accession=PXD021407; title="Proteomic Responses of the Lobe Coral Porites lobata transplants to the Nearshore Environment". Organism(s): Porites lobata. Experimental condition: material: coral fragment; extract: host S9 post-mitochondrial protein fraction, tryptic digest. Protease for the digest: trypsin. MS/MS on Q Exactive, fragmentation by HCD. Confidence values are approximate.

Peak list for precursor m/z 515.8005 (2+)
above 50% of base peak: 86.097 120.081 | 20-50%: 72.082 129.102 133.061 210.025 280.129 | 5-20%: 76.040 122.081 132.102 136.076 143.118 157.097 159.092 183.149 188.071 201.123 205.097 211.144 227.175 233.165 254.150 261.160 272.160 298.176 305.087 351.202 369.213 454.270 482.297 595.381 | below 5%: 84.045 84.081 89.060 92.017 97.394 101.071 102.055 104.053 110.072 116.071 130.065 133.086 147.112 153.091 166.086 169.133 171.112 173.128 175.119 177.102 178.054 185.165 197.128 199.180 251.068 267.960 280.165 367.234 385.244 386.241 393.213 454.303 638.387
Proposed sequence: GVPISAILFGG [high]
Modified residues: none; Molecular formula: C49H79N11O13; Bonds covered: 8 of 10; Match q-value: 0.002; Neutral mass: 1029.586 Da; Order not fixed by the main ion series: G1-V2, A6-I7
Assignments:
y1 76.040
y2 133.061
y3 280.129
y4 393.213
b2 157.097
b3 254.150
b4 367.234
b5 454.270
b7 638.387
a2 129.102
VP-CO internal 169.133
IS-CO internal 173.128
FG-CO internal 177.102
PI-CO internal 183.149
VP internal 197.128
IL-CO internal 199.180
IS internal 201.123
FG internal 205.097
PI internal 211.144
IL internal 227.175
LF-CO internal 233.165
LF internal 261.160
ISA internal 272.160
PIS-H2O internal 280.165
PIS internal 298.176
PISA internal 369.213
ISAI internal 385.244
PISAI internal 482.297
PISAIL internal 595.381
Imm-V 72.082
Imm-L/I 86.097
Imm-F 120.081